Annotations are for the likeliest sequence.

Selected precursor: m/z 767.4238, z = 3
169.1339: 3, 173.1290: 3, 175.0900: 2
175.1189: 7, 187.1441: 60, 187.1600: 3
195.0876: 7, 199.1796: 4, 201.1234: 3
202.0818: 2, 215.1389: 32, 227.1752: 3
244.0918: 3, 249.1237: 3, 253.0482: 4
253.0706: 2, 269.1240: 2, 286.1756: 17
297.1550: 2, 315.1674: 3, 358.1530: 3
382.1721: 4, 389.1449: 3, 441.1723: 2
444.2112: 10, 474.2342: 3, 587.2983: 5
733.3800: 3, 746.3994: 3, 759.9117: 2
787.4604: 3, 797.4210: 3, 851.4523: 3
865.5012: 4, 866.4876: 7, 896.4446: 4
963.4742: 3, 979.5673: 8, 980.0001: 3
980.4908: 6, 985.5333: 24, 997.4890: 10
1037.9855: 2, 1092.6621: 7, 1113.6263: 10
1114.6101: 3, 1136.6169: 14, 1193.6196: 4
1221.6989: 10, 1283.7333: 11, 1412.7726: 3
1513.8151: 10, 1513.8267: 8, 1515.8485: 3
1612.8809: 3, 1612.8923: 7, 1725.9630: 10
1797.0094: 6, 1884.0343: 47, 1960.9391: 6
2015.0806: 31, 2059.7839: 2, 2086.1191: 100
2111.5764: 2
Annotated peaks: 175.1189 y1 | 985.5333 y8 | 1113.6263 y9 | 1283.7333 y11 | 1612.8923 y14 | 1725.9630 y15 | 1797.0094 y16 | 2015.0806 y18 | 2086.1191 y19 | 215.1389 b2 | 286.1756 b3 | 1412.7726 b14 | 1513.8267 b15 | 187.1441 a2 | 173.1290 internal-VT-CO | 201.1234 internal-VT
Proposed peptides:
* TLAMSAIVTEGIKPTLQELER	firm, 99%
Modified residues: none
Molecular formula: C100H174N26O33S
Precursor error: +1.7 ppm
Neutral mass: 2299.250 Da

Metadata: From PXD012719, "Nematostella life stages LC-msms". The sample material stems from Nematostella vectensis. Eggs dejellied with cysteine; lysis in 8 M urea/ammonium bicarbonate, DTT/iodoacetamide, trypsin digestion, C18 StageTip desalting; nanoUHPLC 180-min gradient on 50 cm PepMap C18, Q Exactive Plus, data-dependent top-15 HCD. The sample was digested using trypsin. Fragment m/z values are singly charged equivalents where a charge could be assigned, and as recorded otherwise.